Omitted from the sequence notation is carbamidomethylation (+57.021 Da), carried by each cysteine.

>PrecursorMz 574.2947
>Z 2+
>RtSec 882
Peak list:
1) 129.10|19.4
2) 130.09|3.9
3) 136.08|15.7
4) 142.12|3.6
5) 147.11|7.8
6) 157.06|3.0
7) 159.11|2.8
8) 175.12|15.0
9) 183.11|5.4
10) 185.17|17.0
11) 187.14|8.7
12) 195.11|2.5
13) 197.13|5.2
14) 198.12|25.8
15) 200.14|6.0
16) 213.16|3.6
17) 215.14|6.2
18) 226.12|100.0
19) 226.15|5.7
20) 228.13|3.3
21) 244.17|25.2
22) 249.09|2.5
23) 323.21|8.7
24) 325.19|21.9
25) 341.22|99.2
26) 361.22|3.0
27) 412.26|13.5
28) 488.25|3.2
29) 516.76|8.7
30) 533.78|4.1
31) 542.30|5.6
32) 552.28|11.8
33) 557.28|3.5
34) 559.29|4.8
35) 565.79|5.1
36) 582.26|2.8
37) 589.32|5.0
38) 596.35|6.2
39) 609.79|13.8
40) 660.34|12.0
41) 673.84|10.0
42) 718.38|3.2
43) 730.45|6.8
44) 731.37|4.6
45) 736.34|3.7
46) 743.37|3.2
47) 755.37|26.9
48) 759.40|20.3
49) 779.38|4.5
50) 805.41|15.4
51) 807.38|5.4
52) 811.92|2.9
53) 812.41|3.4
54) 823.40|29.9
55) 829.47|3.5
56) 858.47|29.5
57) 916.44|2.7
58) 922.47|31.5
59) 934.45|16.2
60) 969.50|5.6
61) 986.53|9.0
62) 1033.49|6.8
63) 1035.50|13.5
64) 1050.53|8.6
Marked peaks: 129.10 is y1-H2O, 130.09 is y1-NH3, 136.08 is immonium Y, 147.11 is y1, 195.11 is int PP, 198.12 is a2, 200.14 is int QV-CO, 226.12 is b2, 226.15 is y2-H2O, 228.13 is int QV, 244.17 is y2, 323.21 is y3-H2O, 325.19 is b3, 341.22 is y3, 412.26 is y4, 488.25 is b4, 516.76 is y9-H2O²⁺, 542.30 is p-CH4SO²⁺, 559.29 is y5, 565.79 is p-NH3²⁺, 596.35 is y6-CH4SO, 660.34 is y6, 736.34 is b6, 743.37 is b7-CH4SO, 759.40 is y7-CH4SO, 779.38 is a7, 807.38 is b7, 823.40 is y7, 858.47 is y8-CH4SO, 922.47 is y8, 986.53 is y9-CH4SO, 1050.53 is y9
Peptide call: PQVYTM[Oxidation]APPK (confident)
PTMs: oxidation on M6; Elemental formula: C52H82N12O15S; Calculated mass: 1146.5743 Da; Mass error: +0.4 ppm; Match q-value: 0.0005; Neutral mass: 1146.575 Da; Specificity: one end was not made by the enzyme; Residues the ladder does not order: none

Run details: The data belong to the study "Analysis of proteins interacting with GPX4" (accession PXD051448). Source species: Homo sapiens. The proteins had been digested by trypsin. For these measurements the instrument was LTQ Orbitrap and fragmentation was done by HCD.